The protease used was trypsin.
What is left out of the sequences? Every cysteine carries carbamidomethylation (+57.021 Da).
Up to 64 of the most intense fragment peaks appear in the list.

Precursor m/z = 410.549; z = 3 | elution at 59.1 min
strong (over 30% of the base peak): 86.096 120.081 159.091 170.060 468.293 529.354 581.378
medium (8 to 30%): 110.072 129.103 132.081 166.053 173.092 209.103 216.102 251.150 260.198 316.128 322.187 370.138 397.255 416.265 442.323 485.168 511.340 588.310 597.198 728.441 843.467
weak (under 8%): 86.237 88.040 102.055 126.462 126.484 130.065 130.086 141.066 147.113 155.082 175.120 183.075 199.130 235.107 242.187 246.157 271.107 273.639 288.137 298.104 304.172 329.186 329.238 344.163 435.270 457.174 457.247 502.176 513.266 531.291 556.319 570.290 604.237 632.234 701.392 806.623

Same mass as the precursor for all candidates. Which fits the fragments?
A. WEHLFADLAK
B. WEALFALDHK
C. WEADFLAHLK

WEADFLAHLK (C).

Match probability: 99%
Peaks accounted for:
147.113,y1
260.198,y2
397.255,y3
199.130,y3++
468.293,y4
581.378,y5
728.441,y6
843.467,y7
316.128,b2
129.103,y1-H2O
130.086,y1-NH3
242.187,y2-H2O
513.266,y9-H2O++
288.137,a2
209.103,internal AH
251.150,internal HL
322.187,internal LAH
435.270,internal LAHL
86.096,immonium L/I
88.040,immonium D
102.055,immonium E
110.072,immonium H
120.081,immonium F
159.091,immonium W